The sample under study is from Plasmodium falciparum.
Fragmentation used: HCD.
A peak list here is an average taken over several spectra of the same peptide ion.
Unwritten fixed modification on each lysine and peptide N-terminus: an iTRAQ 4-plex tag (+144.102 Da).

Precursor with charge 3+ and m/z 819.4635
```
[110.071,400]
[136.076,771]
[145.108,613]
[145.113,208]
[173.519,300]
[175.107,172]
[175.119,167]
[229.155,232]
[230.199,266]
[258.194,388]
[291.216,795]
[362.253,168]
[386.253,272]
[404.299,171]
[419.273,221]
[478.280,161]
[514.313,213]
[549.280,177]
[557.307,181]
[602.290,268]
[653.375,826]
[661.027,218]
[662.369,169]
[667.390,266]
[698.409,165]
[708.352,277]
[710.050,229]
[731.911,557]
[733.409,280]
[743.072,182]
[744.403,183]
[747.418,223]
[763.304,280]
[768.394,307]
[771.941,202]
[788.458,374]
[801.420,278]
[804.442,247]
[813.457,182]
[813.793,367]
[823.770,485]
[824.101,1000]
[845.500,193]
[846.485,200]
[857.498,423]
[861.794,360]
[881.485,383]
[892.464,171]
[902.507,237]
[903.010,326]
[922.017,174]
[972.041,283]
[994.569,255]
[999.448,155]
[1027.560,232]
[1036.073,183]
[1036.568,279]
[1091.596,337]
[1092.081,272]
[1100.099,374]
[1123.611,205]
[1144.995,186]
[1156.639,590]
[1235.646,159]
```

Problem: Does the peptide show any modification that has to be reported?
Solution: The answer is no.

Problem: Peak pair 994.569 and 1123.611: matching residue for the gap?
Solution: The gap amounts to 129.042; the matching residue is glutamate (E) at residue mass 129.043.

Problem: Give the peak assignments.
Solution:
291.216 y(1) +K
419.273 y(2) +Q
653.375 y(4) +SF
768.394 y(5) +D
881.485 y(6) +L
994.569 y(7) +L
1123.611 y(8) +E
698.409 y(9)++ +K
771.941 y(10)++ +F
972.041 y(14)++
1036.073 y(15)++ +Q
1100.099 y(16)++ +Q
258.194 b(1) +I
386.253 b(2) +Q
514.313 b(3) +Q
744.403 b(5) +TE
801.420 b(6) +G
667.390 b(9)++ +IFK
731.911 b(10)++ +E
788.458 b(11)++ +L
902.507 b(13)++ +LD
1027.560 y(15)-NH3++
1091.596 y(16)-NH3++
230.199 a(1)
813.457 parent-H2O+++
813.793 parent-NH3+++
145.108 tag ion
903.010 b(13)++ 13C
1036.568 y(15)++ 13C
1092.081 y(16)-NH3++ 13C

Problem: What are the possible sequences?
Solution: IQQTEGIFKELLDSFQK, 0.99

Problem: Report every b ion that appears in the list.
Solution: b1, b2, b3, b5, b6, b9, b10, b11 and b13.

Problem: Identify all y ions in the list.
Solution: y1, y2, y4, y5, y6, y7, y8, y9, y10, y14, y15 and y16.

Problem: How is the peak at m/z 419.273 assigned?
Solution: For m/z 419.273, the assignment is y(2): the last 2 residues (QK), charge 1+.